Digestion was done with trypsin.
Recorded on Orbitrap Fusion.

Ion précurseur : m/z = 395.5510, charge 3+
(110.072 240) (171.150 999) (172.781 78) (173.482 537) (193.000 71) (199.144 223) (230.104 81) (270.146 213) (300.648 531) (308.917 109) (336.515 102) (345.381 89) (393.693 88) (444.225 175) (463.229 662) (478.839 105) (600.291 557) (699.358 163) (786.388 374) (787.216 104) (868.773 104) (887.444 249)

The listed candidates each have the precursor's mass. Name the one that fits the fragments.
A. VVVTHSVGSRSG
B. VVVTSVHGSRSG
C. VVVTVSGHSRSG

(B)
The b and y ions that match come to 6 for A, 9 for B and 7 for C.

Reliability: 0.99
What each peak is: 110.072 -> Imm-H, 171.150 -> a2, 199.144 -> b2, 300.648 -> y6²⁺, 393.693 -> y8²⁺, 444.225 -> y9²⁺, 463.229 -> y5, 600.291 -> y6, 699.358 -> y7, 786.388 -> y8, 887.444 -> y9